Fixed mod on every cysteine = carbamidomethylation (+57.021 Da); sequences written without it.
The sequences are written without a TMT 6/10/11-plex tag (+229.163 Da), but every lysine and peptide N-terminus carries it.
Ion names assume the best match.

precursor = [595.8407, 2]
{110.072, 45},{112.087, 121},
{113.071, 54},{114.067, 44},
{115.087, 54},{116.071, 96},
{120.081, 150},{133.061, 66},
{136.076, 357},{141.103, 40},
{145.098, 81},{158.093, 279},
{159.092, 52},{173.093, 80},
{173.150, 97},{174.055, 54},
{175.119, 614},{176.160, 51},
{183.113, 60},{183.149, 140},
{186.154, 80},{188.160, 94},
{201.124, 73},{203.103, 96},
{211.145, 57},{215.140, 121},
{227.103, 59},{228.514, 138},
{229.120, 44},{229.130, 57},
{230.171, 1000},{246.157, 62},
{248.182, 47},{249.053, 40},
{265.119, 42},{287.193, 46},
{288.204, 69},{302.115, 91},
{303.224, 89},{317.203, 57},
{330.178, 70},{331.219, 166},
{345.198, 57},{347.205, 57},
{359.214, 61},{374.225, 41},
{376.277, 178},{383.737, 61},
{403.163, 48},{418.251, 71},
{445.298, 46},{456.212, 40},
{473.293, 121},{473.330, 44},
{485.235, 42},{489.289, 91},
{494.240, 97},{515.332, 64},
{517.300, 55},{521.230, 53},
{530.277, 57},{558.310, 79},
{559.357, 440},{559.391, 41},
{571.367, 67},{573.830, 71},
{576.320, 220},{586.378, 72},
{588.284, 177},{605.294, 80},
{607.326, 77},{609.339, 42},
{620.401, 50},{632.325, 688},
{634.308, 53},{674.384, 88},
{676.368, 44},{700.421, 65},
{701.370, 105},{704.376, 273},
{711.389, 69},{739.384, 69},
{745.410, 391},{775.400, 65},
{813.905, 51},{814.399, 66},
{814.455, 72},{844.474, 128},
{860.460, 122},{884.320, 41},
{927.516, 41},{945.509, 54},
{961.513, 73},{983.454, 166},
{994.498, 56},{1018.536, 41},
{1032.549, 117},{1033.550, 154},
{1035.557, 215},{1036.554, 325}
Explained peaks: 112.09 [imm(R-NH3)] | 158.09 [y(1)-NH3] | 159.09 [imm(W)] | 175.12 [y(1)] | 229.13 [y(2)-NH3] | 230.17 [whole tag] | 246.16 [y(2)] | 303.22 [a(1)] | 330.18 [y(3)-NH3] | 331.22 [b(1)] | 347.21 [y(3)] | 517.30 [b(2)] | 559.36 [y(5)] | 632.33 [b(3)] | 674.38 [y(6)] | 745.41 [b(4)] | 844.47 [b(5)] | 860.46 [y(7)] | 927.52 [b(6)-H2O]
First choice: TWDLVTAR
Conf.: 99%
Modifications: only the fixed ones
Chemical formula: C51[13C]4H88N13[15N]O15
Error: +0.9 ppm
Intensity explained: 39%
Bonds covered: 7 of 7
Precursor neutral mass: 1189.667 Da
Residues the ladder does not order: none

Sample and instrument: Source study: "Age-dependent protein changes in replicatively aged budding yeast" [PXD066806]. Organism(s): Saccharomyces cerevisiae. The study asks which nuclear proteins change in abundance in the earliest stages of replicative aging in budding yeast. Nuclei from young daughter cells (about 0-2 generations) and moderately aged mother cells (about 6-7 generations) from mini-chemostat aging devices were compared by TMT proteomics, with 5 biological replicates per group multiplexed together. Sample conditions: strain: BY4743 (diploid); material: isolated nuclei. Enzymatic digestion was performed using trypsin. What were the spectra measured on? Q Exactive.